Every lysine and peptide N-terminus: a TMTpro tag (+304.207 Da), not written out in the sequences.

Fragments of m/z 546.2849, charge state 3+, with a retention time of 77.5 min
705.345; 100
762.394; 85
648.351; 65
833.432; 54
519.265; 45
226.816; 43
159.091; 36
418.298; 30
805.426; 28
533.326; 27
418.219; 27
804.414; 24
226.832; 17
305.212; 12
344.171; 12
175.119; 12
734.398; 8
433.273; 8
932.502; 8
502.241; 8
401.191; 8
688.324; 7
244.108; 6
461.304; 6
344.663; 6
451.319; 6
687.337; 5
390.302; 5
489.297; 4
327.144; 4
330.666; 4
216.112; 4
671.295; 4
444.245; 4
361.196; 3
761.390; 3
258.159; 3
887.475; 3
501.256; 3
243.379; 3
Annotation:
| m/z | ion |
|---|---|
| 175.119 | y1 |
| 361.196 | y2 |
| 418.219 | y3 |
| 519.265 | y4 |
| 705.345 | y5 |
| 804.414 | y6 |
| 418.298 | b1 |
| 533.326 | b2 |
| 648.351 | b3 |
| 762.394 | b4 |
| 833.432 | b5 |
| 932.502 | b6 |
| 344.171 | y2-NH3 |
| 401.191 | y3-NH3 |
| 501.256 | y4-H2O |
| 502.241 | y4-NH3 |
| 687.337 | y5-H2O |
| 688.324 | y5-NH3 |
| 344.663 | y5-NH3++ |
| 390.302 | a1 |
| 734.398 | a4 |
| 216.112 | internal-GW-CO |
| 244.108 | internal-GW |
| 159.091 | imm W |
| 305.212 | intact tag |
Candidate sequences:
#1 LDDNAVWTGWR | near certain
Mods: only the fixed ones
Theoretical neutral mass: 1635.8330 Da
Mass error: -0.1 ppm
Backbone bonds with an ion: 10 of 10
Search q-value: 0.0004
Order not fixed by the main ion series: none

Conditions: Enzymatic digestion was performed using trypsin. Mass spectrometer used: Orbitrap Fusion Lumos.